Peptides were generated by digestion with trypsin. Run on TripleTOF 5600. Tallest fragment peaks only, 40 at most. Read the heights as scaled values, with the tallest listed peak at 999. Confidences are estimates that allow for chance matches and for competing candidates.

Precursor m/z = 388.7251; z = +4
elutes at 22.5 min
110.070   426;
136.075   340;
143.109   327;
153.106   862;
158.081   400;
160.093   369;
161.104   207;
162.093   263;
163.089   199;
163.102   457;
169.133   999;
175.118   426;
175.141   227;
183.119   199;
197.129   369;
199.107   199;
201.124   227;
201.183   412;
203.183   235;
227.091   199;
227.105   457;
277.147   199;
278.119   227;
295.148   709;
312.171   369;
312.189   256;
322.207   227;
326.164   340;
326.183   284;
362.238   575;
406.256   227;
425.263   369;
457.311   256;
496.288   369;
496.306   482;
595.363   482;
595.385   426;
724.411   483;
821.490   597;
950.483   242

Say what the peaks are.
Imm-H at 110.070, y1 at 175.118, y2-NH3 at 295.148, b1 at 406.256, y3 at 425.263, y4 at 496.306, y5 at 595.363, y6 at 724.411

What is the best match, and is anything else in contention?
(+304.21)-TPVEPEVAIHR
Confidence in the match: 0.99
Not ruled out: none close

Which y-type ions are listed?
y1, y3, y4, y5 and y6.

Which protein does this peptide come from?
Ribosomal protein S20 (RPS20, A0ABI7XY48), residues 9 to 19.